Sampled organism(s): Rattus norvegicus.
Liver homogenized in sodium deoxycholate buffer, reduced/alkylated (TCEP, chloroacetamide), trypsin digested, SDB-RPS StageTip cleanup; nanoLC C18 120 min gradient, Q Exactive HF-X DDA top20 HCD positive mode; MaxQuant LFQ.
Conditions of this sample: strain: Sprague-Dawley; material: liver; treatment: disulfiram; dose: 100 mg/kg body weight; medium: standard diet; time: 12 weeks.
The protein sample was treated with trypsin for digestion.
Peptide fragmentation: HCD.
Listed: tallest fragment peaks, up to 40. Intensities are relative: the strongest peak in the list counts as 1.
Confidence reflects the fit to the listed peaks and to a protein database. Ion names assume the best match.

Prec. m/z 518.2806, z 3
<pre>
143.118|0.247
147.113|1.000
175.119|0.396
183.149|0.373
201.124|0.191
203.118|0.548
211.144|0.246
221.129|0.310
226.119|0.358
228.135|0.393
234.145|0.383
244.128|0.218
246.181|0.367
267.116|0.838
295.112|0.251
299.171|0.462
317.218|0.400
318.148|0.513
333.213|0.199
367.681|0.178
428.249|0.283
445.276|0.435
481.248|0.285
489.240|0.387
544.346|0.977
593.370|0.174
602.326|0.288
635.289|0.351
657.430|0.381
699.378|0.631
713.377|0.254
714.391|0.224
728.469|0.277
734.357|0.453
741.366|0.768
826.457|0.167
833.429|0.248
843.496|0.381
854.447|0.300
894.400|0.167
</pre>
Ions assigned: y1 +R 175.119 | y4 +QAD 489.240 | y5 +L 602.326 | y6 +P 699.378 | b7 741.366 | b8 +L 854.447 | a8 826.457
Candidate sequences: {"GGFRPPELPLQADR": "probable, 90%"}
Modified residues: none | Formula: C69H109N21O20 | Theoretical neutral mass: 1551.8158 Da | Precursor error: +2.7 ppm | Share of listed intensity explained: 19% | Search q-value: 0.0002 | Order taken from the database: G1-E7, Q11-D13
Likely co-fragmented peptide: M(ox)FGIDKDAIVQAVK, charge 3, m/z 517.61; its peaks: y1 147.113 | y2 246.181 | b2 295.112 | y3 317.218 | y4 445.276 | y5 544.346 | y6 657.430 | y7 728.469 | y8 843.496 | b8 894.400